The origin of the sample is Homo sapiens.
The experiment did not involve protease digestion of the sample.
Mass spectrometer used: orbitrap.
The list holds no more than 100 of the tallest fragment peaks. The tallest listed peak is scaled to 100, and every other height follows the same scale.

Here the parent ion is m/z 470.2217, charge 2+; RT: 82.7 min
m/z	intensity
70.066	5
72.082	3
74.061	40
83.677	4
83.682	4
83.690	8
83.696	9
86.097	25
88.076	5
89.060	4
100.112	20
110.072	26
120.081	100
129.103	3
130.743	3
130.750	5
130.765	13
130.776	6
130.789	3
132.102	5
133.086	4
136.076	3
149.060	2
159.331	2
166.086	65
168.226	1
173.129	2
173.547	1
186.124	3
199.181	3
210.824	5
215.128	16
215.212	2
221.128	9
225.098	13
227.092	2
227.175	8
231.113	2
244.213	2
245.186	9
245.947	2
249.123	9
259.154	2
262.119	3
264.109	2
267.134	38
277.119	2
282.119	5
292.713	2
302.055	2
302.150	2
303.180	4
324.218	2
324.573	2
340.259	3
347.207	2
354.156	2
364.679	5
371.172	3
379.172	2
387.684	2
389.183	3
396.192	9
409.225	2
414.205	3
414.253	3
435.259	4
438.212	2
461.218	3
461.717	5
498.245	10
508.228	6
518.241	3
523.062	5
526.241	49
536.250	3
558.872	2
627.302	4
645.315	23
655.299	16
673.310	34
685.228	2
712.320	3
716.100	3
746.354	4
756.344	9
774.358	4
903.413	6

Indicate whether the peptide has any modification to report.
No modification to report.

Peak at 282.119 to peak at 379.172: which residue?
The residue matching the gap of 97.053 is proline (P), residue mass 97.053.

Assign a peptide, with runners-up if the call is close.
HSGPFFTF (high)

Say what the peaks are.
166.086 y(1)+, 267.134 y(2)+, 414.205 y(3)+, 225.098 b(2)+, 282.119 b(3)+, 379.172 b(4)+, 526.241 b(5)+, 673.310 b(6)+, 774.358 b(7)+, 387.684 b(7)++, 249.123 y(2)-H2O+, 396.192 y(3)-H2O+, 264.109 b(3)-H2O+, 508.228 b(5)-H2O+, 655.299 b(6)-H2O+, 756.344 b(7)-H2O+, 498.245 a(5)+, 645.315 a(6)+, 461.218 prec-H2O++, 302.150 int. GPF, 389.183 int. SGPF, 70.066 imm. P, 74.061 imm. T, 110.072 imm. H, 120.081 imm. F

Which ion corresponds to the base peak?
The identity of the m/z 120.081 peak is imm. F: the immonium ion of phenylalanine.